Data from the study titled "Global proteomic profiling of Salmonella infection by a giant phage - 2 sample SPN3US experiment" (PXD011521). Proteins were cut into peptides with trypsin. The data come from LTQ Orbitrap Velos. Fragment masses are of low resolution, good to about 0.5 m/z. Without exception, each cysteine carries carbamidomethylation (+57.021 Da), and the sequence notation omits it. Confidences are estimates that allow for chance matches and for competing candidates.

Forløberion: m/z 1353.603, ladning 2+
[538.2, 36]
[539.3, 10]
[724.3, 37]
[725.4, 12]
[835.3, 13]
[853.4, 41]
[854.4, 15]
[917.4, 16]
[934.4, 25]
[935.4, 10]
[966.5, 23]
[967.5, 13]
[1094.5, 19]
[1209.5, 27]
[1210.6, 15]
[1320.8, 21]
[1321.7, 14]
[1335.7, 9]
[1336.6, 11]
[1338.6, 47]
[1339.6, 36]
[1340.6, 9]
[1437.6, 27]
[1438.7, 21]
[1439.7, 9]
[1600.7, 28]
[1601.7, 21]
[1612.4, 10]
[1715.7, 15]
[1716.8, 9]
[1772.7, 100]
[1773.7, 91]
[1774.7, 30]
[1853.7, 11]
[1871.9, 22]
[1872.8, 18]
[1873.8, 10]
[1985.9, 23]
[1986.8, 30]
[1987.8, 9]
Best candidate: FEDESLNVGDYVEDQIESVTFDR
Confidence: 99%
Lower-ranked matches: none found
Modifications: none; Elemental formula: C117H172N28O46; Calculated monoisotopic mass: 2705.1981 Da; Bond coverage: 13 of 22; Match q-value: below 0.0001
Fragment matches:
y15 1772.7
y15 isotope 1773.7
y11 1338.6
y7 853.4
y6 724.3
y4 538.2
y11 isotope 1339.6
y17 isotope 1986.8
y13 1600.7
y10 1209.5
y12 1437.6
b8 934.4
y17 1985.9
y8 966.5
y16 1871.9
y13 isotope 1601.7
y12 isotope 1438.7
y9 1094.5
y16 isotope 1872.8
b8-NH3 917.4
y7 isotope 854.4
y10 isotope 1210.6
y14 1715.7
b7 835.3
y8 isotope 967.5
y6 isotope 725.4
b16 1853.7
y4 isotope 539.3
b8 isotope 935.4
y14 isotope 1716.8